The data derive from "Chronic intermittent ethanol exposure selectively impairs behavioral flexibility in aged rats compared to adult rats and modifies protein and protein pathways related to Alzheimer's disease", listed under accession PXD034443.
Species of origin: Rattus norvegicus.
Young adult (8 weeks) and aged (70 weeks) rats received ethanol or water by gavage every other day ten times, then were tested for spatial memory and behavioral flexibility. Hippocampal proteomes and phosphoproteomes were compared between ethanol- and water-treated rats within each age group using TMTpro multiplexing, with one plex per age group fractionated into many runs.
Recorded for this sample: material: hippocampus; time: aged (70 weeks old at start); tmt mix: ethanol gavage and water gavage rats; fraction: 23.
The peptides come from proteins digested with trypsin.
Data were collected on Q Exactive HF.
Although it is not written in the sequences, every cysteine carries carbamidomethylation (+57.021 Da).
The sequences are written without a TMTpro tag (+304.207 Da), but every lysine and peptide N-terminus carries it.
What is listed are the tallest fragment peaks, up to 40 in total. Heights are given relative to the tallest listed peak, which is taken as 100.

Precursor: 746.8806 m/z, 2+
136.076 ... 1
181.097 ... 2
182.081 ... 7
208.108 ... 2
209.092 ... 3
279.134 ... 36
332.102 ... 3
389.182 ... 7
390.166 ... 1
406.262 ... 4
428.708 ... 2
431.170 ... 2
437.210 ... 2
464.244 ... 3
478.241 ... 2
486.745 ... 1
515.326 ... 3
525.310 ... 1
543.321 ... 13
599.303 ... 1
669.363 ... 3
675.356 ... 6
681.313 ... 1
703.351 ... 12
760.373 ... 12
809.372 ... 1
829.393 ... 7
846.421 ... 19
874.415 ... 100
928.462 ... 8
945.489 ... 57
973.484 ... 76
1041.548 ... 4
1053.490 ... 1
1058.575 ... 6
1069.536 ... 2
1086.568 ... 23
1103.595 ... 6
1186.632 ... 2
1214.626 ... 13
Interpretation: THCGNVLQPY (prob. 99%)
Formula: C59[13C]7H102N16[15N]2O19S; Calculated mass: 1491.7465 Da; Precursor error: +0.1 ppm; Cleavages seen: 9 of 9; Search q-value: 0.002; Termini: one end was not made by the enzyme
Matched peaks: 136.076 = imm Y, 182.081 = y(1), 279.134 = y(2), 332.102 = CGN internal, 389.182 = y(3)-H2O, 390.166 = y(3)-NH3, 406.262 = b(1), 428.708 = b(5)-H2O++, 431.170 = CGNV internal, 478.241 = b(6)-H2O++, 515.326 = a(2), 525.310 = b(2)-H2O, 543.321 = b(2), 599.303 = b(8)-NH3++, 675.356 = a(3), 703.351 = b(3), 760.373 = b(4), 846.421 = a(5), 874.415 = b(5), 945.489 = a(6), 973.484 = b(6), 1058.575 = a(7), 1069.536 = b(7)-NH3, 1086.568 = b(7), 1186.632 = a(8), 1214.626 = b(8)